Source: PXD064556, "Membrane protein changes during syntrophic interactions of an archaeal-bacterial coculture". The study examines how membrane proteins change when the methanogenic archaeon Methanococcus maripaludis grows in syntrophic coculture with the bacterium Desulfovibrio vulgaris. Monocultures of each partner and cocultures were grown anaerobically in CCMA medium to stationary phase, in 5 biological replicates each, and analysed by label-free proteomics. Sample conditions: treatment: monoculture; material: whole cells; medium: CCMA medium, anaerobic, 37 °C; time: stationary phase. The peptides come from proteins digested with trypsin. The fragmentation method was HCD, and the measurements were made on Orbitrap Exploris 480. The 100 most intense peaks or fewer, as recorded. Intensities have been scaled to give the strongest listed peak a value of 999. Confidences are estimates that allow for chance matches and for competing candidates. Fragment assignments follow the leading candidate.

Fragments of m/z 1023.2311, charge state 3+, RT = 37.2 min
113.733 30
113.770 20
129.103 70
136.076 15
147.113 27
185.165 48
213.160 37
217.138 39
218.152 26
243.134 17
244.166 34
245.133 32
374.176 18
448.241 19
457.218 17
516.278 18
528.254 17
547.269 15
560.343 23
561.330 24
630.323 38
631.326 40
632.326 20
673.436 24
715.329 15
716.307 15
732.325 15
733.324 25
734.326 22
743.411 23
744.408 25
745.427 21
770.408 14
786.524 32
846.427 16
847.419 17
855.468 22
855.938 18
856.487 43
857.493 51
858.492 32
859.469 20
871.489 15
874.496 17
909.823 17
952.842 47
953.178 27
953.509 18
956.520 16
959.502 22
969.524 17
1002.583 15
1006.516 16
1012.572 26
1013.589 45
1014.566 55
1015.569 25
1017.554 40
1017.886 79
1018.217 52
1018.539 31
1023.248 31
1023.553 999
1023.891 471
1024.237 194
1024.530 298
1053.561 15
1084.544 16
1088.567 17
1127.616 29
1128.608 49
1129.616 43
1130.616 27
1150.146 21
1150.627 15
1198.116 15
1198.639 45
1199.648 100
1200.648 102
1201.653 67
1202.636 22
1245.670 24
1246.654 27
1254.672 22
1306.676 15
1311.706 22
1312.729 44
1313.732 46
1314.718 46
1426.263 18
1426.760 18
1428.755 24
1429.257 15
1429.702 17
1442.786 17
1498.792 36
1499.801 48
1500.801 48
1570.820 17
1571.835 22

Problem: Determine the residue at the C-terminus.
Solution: Residue: lysine (K).

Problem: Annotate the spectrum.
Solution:
y1+ 147.113
y2+ 218.152
y4+ 448.241
y5+ 561.330
y8+ 874.496
y9+ 1002.583
y11+ 1245.670
b2+ 213.160
b7+ 770.408
b10+ 1084.544
b16++ 855.468
y1-H2O+ 129.103
y8-H2O+ 856.487
b20-H2O++ 1088.567
a2+ 185.165
parent-NH3+++ 1017.554
parent-NH3+++ M+1 1017.886
parent-NH3+++ M+2 1018.217

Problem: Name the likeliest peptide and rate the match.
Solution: IVEDANKNAEKILAEALNEKEAILTEAK, 0.99
Likely interfering peptide: MLETAGEIADGVLINASNPK [z=2] - y2+ 244.166, b2+ 245.133, b3+ 374.176, y5+ 516.278, y6+ 630.323, b7+ 732.325, y7+ 743.411, y11+ 1127.616